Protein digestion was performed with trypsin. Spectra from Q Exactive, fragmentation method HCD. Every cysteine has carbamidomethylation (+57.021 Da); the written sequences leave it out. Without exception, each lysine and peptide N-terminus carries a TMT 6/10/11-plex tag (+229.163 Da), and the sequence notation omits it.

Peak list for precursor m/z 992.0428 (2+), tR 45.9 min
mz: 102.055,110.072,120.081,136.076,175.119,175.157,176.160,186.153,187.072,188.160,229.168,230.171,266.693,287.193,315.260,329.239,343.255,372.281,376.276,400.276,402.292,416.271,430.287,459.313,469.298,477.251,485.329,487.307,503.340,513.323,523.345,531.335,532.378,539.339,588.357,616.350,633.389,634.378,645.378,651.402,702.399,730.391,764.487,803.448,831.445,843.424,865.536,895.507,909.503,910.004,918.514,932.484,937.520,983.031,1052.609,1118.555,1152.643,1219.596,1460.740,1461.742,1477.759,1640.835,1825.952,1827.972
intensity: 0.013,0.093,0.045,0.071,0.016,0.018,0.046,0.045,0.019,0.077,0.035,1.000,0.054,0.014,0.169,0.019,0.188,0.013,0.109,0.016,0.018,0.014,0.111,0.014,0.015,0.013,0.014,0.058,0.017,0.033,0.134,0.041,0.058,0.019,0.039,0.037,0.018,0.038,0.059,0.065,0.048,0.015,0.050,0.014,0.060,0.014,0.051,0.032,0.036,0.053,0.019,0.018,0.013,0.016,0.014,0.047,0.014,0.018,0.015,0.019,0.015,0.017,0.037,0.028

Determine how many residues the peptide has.
It contains 15 residues.

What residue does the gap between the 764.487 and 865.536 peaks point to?
That is a gap of 101.049, so it matches threonine (T) (residue mass 101.048).

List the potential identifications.
ISTGGGETGETLQKF, 0.99

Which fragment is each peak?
{"230.171": "whole tag", "343.255": "b1", "315.260": "a1", "523.345": "y2", "430.287": "b2", "651.402": "y3", "831.445": "b7", "645.378": "b5", "910.004": "b14²⁺ isotope", "865.536": "y5", "764.487": "y4", "702.399": "b6", "1118.555": "b10", "120.081": "Imm-F", "531.335": "b3", "588.357": "b4", "634.378": "y3-NH3", "909.503": "b14²⁺", "513.323": "b3-H2O", "1461.742": "b13 isotope", "932.484": "b8", "402.292": "a2", "633.389": "y3-H2O", "1219.596": "b11", "1640.835": "y14", "503.340": "a3", "983.031": "prec-H2O²⁺", "1460.740": "b13", "803.448": "a7", "1152.643": "y8", "102.055": "Imm-E"}

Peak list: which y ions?
y2, y3, y4, y5, y8 and y14.

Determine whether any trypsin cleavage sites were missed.
No cut occurred after K14, so the count is 1.